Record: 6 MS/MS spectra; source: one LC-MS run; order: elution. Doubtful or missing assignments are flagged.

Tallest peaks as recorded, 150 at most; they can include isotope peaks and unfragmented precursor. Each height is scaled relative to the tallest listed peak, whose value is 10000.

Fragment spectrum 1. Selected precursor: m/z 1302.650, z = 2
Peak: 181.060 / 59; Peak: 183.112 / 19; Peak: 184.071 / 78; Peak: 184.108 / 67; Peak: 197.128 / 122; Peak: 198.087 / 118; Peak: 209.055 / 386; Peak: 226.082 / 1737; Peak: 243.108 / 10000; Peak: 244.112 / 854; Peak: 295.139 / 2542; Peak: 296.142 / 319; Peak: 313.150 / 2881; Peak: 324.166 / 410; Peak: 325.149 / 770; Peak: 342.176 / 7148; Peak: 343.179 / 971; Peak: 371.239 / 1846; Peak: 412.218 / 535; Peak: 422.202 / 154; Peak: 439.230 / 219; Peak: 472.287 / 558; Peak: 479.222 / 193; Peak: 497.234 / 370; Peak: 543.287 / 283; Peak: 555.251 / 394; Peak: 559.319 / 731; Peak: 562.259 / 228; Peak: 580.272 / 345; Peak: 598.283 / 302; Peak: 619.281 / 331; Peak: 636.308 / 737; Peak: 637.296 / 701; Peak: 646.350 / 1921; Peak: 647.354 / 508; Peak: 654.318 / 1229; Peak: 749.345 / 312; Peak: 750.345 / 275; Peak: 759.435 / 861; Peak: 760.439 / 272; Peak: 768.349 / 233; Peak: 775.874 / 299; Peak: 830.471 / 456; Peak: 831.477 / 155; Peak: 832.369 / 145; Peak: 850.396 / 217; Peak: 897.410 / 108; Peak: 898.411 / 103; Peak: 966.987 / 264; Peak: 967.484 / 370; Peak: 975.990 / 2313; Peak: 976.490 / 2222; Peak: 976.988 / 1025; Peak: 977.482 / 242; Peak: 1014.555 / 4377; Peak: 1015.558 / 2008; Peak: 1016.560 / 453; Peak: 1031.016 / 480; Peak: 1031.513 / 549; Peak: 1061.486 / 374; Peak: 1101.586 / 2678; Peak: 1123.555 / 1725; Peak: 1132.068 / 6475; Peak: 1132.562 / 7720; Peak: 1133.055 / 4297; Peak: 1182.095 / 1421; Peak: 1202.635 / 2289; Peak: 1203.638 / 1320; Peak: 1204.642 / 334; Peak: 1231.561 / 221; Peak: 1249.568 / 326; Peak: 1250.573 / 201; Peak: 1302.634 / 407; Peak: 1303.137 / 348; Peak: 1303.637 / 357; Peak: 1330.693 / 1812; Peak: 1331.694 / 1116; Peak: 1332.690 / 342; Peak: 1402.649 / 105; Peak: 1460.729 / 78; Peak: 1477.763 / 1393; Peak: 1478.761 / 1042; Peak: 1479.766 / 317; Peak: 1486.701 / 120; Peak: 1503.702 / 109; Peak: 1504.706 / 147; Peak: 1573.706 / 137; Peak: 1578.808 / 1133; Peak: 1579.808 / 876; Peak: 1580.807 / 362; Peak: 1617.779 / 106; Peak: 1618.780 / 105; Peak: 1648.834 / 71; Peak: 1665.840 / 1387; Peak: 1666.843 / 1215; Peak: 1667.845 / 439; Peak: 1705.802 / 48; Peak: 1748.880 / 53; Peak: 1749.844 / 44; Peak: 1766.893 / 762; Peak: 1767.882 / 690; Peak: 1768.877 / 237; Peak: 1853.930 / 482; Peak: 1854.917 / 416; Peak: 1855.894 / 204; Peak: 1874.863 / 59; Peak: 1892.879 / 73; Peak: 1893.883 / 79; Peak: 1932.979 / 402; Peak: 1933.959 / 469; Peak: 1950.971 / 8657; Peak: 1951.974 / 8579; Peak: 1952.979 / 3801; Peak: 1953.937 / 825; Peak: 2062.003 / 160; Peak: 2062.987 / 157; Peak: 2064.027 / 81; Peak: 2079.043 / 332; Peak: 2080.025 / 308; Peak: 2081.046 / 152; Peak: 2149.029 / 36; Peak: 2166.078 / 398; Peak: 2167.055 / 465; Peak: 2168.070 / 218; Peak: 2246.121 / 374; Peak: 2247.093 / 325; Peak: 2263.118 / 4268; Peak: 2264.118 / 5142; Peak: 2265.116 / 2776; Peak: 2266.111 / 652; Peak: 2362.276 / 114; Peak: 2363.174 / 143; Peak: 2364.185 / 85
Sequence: NQVPSQPSTSTFQTSPSALSSTPVR
P(correct): 99%
Theoretical neutral mass: 2603.2827 Da
Share of listed intensity explained: 91%
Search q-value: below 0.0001
Peak labels: 197.128 internal VP; 226.082 b2-NH3; 243.108 b2; 244.112 b2+i; 295.139 internal PSQ-H2O; 296.142 internal PSQ-H2O+i; 313.150 internal PSQ; 324.166 b3-H2O; 325.149 b3-NH3; 342.176 b3; 343.179 b3+i; 371.239 y3; 412.218 internal QVPS; 422.202 b4-NH3; 439.230 b4; 472.287 y4; 497.234 internal PSQPS; 559.319 y5; 598.283 internal PSQPST; 636.308 b6-H2O; 637.296 b6-NH3; 646.350 y6; 647.354 y6+i; 654.318 b6; 759.435 y7; 760.439 y7+i; 830.471 y8; 831.477 y8+i; 966.987 y19-H2O(2+); 967.484 y19-NH3(2+); 975.990 y19(2+); 976.490 y19(2+)+i; 976.988 y19(2+)+2i; 977.482 y19(2+)+3i; 1014.555 y10; 1015.558 y10+i; 1016.560 y10+2i; 1031.016 y20-H2O(2+); 1031.513 y20-H2O(2+)+i; 1101.586 y11; 1123.555 y22-NH3(2+); 1132.068 y22(2+); 1132.562 y22(2+)+i; 1133.055 y22(2+)+2i; 1202.635 y12; 1203.638 y12+i; 1204.642 y12+2i; 1330.693 y13; 1331.694 y13+i; 1332.690 y13+2i; 1402.649 b13; 1460.729 y14-NH3; 1477.763 y14; 1478.761 y14+i; 1479.766 y14+2i; 1503.702 b14; 1504.706 b14+i; 1573.706 b15-NH3; 1578.808 y15; 1579.808 y15+i; 1580.807 y15+2i; 1665.840 y16; 1666.843 y16+i; 1667.845 y16+2i; 1748.880 y17-H2O; 1766.893 y17; 1767.882 y17+i; 1768.877 y17+2i; 1853.930 y18; 1950.971 y19; 1951.974 y19+i; 1952.979 y19+2i; 2062.003 y20-NH3; 2079.043 y20; 2149.029 y21-NH3; 2166.078 y21; 2263.118 y22; 2264.118 y22+i; 2265.116 y22+2i; 2266.111 y22+3i

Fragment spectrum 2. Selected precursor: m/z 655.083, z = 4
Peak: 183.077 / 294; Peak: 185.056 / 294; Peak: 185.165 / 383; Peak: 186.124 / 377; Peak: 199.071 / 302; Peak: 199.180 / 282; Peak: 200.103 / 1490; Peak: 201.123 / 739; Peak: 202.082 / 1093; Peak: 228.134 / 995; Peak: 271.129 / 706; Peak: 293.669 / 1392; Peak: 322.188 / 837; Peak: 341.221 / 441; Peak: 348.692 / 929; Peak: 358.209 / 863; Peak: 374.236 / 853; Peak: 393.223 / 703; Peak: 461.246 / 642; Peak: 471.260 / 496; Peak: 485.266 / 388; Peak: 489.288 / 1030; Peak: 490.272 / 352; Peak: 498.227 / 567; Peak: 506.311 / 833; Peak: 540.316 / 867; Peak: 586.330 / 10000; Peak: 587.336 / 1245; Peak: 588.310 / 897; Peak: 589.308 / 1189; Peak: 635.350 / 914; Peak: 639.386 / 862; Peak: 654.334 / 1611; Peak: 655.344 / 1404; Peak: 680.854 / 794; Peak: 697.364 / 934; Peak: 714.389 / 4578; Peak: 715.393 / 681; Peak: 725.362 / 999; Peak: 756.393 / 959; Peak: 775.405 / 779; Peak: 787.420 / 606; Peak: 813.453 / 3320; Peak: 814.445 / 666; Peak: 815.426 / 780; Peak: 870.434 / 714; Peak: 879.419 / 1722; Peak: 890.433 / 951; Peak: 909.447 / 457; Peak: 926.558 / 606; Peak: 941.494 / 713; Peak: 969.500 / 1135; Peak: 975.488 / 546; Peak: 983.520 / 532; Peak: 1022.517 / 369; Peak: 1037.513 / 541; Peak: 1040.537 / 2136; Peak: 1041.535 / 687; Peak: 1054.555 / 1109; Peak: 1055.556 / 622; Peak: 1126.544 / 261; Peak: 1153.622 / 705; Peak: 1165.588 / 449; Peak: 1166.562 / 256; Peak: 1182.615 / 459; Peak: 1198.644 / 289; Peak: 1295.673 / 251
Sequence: AHLALEEDLNSEIQALDDVHKEK
P(correct): 99%
Theoretical neutral mass: 2616.3031 Da
Share of listed intensity explained: 16%
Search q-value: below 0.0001
Peak labels: 322.188 b3; 393.223 b4; 506.311 b5; 635.350 b6; 756.393 y13(2+); 870.434 y7; 879.419 b8; 983.520 y8; 1037.513 y9-NH3; 1054.555 y9; 1055.556 y9+i; 1165.588 y10-NH3; 1182.615 y10

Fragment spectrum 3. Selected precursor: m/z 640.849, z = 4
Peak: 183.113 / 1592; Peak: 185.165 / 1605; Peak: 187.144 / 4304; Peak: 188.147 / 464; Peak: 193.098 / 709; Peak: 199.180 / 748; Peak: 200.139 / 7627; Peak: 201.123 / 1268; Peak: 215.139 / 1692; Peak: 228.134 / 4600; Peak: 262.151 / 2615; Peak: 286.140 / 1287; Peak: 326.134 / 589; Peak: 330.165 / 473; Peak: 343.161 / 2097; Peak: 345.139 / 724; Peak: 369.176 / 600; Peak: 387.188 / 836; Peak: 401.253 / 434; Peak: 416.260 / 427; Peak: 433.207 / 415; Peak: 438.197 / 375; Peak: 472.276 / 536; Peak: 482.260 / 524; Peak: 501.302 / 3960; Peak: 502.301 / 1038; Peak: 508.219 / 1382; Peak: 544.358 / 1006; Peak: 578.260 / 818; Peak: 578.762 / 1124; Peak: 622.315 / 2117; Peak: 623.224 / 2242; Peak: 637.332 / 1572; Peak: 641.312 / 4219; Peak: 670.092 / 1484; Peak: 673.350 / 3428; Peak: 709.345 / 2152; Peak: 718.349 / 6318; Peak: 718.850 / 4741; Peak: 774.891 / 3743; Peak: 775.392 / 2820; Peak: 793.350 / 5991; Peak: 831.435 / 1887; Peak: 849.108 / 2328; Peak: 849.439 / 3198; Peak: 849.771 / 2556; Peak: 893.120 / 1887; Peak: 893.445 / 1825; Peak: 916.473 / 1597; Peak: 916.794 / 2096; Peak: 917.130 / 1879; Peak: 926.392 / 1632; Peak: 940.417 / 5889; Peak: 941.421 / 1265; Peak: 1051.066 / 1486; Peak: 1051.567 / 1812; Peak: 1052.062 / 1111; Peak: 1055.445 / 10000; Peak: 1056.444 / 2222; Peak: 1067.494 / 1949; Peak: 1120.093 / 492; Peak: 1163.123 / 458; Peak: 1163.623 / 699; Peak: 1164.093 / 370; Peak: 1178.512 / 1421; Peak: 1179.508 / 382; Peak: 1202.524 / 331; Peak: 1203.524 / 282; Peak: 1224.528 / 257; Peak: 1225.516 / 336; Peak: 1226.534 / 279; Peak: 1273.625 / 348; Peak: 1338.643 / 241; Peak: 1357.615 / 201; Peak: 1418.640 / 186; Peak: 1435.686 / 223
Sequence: ELENGSHIRGDINILLIGDPSVAK
P(correct): 60%
Other contenders: something else, probability 40%
Peak labels: 200.139 y2-H2O; 201.123 y2-NH3; 215.139 a2; 286.140 internal GDI; 501.302 y5; 502.301 y5+i; 673.350 y7; 709.345 b13-H2O(2+); 718.349 b13(2+); 718.850 b13(2+)+i; 774.891 b14(2+); 775.392 b14(2+)+i; 831.435 b15(2+); 1435.686 b13
Another precursor seems to contribute: NLDFGIDMDSR/2 at m/z 641.79, with 228.134 b2; 262.151 y2; 343.161 b3; 508.219 y4; 793.350 y7; 940.417 y8; 1055.445 y9

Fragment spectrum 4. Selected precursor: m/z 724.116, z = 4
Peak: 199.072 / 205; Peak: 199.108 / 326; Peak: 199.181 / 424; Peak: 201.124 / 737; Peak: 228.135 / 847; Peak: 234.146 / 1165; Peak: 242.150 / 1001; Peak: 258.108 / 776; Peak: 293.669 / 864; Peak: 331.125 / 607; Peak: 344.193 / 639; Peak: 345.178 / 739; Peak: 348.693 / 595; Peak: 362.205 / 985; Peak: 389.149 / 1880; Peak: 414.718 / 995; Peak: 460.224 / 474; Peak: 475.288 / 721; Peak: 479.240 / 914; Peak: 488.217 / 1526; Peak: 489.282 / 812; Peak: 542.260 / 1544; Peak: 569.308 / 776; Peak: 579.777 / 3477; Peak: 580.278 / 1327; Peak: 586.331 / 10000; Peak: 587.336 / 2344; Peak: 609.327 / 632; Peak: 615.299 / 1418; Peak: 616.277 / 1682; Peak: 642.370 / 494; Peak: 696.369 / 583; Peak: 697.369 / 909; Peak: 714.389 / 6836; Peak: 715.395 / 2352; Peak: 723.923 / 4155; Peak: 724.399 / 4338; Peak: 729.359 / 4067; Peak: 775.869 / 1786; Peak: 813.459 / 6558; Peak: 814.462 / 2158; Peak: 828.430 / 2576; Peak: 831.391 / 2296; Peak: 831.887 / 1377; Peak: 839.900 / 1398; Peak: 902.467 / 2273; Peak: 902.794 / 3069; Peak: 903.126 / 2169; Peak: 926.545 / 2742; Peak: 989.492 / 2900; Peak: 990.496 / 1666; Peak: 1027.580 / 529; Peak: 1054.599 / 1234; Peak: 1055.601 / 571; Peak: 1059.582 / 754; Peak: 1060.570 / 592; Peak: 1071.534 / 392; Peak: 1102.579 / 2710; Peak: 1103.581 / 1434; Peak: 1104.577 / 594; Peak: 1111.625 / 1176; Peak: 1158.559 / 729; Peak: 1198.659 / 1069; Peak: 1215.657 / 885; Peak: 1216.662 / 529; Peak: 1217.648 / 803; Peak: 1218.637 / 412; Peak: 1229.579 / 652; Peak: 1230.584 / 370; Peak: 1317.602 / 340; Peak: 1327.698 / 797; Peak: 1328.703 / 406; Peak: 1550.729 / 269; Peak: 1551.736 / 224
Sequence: STSLSRLEDLLQDSMDEKEQLIQSK
P(correct): 90%
Theoretical neutral mass: 2892.4386 Da
Share of listed intensity explained: 31%
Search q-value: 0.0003
Peak labels: 234.146 y2; 258.108 b3-H2O; 331.125 internal QDS; 344.193 y3-H2O; 345.178 y3-NH3; 362.205 y3; 475.288 y4; 479.240 y12(3+); 609.327 y10(2+); 615.299 b6-NH3; 775.869 y13(2+); 831.391 y14-NH3(2+); 831.887 y14-NH3(2+)+i; 839.900 y14(2+); 902.467 y23(3+); 902.794 y23(3+)+i; 903.126 y23(3+)+2i; 989.492 b9; 990.496 b9+i; 1102.579 b10; 1103.581 b10+i; 1104.577 b10+2i; 1215.657 b11; 1216.662 b11+i; 1217.648 y10; 1550.729 y13; 1551.736 y13+i

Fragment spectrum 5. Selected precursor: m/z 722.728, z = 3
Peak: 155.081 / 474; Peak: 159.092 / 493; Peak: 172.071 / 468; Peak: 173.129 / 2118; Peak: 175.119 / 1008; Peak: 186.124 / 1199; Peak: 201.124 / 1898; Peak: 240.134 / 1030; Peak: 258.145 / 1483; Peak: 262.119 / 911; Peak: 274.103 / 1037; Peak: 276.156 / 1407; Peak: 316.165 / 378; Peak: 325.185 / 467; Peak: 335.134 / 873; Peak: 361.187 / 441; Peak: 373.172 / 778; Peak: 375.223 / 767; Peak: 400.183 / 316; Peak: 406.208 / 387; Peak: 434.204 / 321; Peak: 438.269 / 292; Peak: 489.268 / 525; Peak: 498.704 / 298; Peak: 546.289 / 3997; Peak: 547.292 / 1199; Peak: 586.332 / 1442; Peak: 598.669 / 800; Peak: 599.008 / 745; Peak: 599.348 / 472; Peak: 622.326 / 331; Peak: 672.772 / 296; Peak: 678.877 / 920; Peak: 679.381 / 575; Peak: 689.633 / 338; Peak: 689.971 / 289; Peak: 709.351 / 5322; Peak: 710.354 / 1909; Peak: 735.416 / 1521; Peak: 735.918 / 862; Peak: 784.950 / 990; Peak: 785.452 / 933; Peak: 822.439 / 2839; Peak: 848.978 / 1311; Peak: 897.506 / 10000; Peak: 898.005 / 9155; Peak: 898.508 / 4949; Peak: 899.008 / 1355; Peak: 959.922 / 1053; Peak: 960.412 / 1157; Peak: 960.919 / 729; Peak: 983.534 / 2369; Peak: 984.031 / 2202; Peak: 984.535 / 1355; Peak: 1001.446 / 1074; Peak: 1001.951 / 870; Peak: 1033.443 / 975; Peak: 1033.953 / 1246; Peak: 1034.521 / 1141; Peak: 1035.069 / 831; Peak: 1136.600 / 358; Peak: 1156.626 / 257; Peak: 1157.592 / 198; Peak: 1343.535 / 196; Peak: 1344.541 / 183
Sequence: VTGDPGAVLWLEEIRQGVAR
P(correct): 90%
Theoretical neutral mass: 2165.1593 Da
Share of listed intensity explained: 56%
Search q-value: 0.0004
Peak labels: 155.081 internal PG; 159.092 Imm-W; 173.129 a2; 175.119 y1; 201.124 b2; 240.134 b3-H2O; 258.145 b3; 274.103 internal TGD; 325.185 internal PGAV; 373.172 b4; 438.269 internal PGAVL; 678.877 y11(2+); 679.381 y11(2+)+i; 735.416 y12(2+); 735.918 y12(2+)+i; 784.950 y13(2+); 785.452 y13(2+)+i; 848.978 y15(2+); 897.506 y16(2+); 898.005 y16(2+)+i; 898.508 y16(2+)+2i; 899.008 y16(2+)+3i; 983.534 y18(2+); 984.031 y18(2+)+i; 984.535 y18(2+)+2i

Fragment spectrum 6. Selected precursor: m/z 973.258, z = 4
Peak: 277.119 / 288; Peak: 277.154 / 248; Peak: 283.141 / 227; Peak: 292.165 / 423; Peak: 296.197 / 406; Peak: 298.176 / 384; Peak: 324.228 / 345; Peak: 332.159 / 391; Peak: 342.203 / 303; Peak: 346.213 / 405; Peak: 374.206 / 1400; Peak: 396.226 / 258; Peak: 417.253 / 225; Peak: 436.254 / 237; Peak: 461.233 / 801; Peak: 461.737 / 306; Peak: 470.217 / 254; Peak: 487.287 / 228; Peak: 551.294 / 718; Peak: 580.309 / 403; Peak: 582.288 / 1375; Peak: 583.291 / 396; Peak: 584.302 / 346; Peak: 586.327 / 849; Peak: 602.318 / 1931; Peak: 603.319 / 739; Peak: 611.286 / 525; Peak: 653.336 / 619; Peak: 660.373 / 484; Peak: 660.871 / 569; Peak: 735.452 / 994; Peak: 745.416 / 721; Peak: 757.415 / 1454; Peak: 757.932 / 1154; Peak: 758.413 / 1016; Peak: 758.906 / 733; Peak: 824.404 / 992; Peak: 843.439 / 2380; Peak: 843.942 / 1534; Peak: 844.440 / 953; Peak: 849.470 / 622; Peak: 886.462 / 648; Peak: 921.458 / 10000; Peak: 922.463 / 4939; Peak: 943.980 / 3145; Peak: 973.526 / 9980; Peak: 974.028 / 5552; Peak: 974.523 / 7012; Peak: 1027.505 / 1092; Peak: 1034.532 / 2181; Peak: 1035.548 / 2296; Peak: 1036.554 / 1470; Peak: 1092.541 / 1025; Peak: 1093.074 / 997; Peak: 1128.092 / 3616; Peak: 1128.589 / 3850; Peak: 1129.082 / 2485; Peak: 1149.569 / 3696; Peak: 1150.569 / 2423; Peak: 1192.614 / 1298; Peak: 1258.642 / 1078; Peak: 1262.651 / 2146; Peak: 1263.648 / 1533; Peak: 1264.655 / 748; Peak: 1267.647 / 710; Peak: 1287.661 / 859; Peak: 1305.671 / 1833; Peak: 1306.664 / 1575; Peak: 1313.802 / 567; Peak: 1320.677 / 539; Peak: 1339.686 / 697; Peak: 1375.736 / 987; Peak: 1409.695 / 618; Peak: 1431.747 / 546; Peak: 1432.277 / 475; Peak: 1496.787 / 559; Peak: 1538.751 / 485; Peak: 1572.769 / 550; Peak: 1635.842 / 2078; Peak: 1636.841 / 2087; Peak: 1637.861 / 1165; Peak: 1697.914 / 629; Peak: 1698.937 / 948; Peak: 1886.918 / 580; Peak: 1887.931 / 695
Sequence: GQHFGLGSLAHSIPLGQADPSLAPYIIDLPSWTQFR
P(correct): 90%
Theoretical neutral mass: 3888.9951 Da
Share of listed intensity explained: 52%
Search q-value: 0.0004
Peak labels: 277.154 internal YI; 298.176 internal SIP; 324.228 internal IPL; 332.159 internal APY; 342.203 internal IID; 374.206 internal PYI; 396.226 internal PLGQ; 461.233 y7(2+); 461.737 y7(2+)+i; 470.217 b4; 551.294 y4; 582.288 internal PLGQAD; 583.291 internal PLGQAD+i; 602.318 internal PYIID; 603.319 internal PYIID+i; 653.336 b13(2+); 824.404 y6; 886.462 b18(2+); 921.458 y7; 922.463 y7+i; 943.980 b19(2+); 1027.505 b21-NH3(2+); 1034.532 y8; 1128.092 b23(2+); 1128.589 b23(2+)+i; 1129.082 b23(2+)+2i; 1149.569 y9; 1150.569 y9+i; 1262.651 y10; 1263.648 y10+i; 1264.655 y10+2i; 1287.661 b13-H2O; 1305.671 b13; 1306.664 b13+i; 1375.736 y11; 1635.842 y13; 1636.841 y13+i

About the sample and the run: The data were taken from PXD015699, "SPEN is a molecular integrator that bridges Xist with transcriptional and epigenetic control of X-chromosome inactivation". This one is from Mus musculus. The enzyme used for digestion was trypsin. Data were collected with HCD fragmentation on Q Exactive HF-X.